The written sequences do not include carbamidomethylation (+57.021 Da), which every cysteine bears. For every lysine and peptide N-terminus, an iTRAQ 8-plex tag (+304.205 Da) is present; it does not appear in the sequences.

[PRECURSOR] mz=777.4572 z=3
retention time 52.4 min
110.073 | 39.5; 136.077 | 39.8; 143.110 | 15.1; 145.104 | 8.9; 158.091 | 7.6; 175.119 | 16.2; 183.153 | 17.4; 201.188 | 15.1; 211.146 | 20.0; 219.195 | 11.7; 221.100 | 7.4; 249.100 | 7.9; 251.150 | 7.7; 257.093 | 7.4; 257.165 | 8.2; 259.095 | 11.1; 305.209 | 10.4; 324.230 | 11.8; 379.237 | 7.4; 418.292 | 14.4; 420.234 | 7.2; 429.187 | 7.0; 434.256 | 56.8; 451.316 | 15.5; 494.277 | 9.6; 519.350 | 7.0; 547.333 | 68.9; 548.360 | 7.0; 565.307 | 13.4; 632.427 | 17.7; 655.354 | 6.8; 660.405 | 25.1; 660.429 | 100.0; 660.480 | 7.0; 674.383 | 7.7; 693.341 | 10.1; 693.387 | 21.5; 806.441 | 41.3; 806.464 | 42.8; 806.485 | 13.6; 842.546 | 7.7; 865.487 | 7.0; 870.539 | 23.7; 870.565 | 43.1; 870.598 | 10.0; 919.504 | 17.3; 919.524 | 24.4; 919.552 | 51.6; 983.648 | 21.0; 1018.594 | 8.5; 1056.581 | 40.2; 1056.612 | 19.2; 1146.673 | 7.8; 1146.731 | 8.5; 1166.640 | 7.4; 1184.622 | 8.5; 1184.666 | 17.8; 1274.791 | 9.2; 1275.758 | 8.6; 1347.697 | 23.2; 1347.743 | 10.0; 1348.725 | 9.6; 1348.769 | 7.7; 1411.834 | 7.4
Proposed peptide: ELLPLIYQHLLQAGYVR 99%
Modified residues: only the fixed ones
Molecular formula: C103[13C]7H176N27[15N]O27
Bond coverage: 12 of 16
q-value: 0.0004
Protein: Treacle protein domain-containing protein (TCOF1, A0ABI7YJ15)
Organism: Felis catus
Neutral mass: 2329.350 Da
Order not fixed by the main ion series: P4-L5, L11-Q12, G14-V16
Assignments:
  110.07 immonium H
  136.08 immonium Y
  158.09 y1-NH3
  175.12 y1
  211.15 internal LP
  251.15 internal HL
  257.17 y2-NH3
  324.23 internal LLP
  429.19 internal YQH
  434.26 b1
  494.28 y4
  519.35 a2
  547.33 b2
  565.31 y5
  632.43 a3
  660.43 b3
  806.44 y7
  870.57 b5
  919.52 y8
  983.65 b6
  1056.58 y9
  1184.67 y10
  1274.79 b8
  1347.70 y11
  1411.83 b9

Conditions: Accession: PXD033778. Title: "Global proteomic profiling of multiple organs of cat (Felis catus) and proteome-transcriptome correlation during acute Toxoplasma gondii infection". Derived from Felis catus. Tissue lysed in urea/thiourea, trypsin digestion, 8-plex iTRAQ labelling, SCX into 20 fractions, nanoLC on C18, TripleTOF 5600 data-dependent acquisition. Conditions of this sample: time: 7 days post-infection. Enzyme used for proteolysis: trypsin. Tandem mass spectra were obtained on TripleTOF 5600.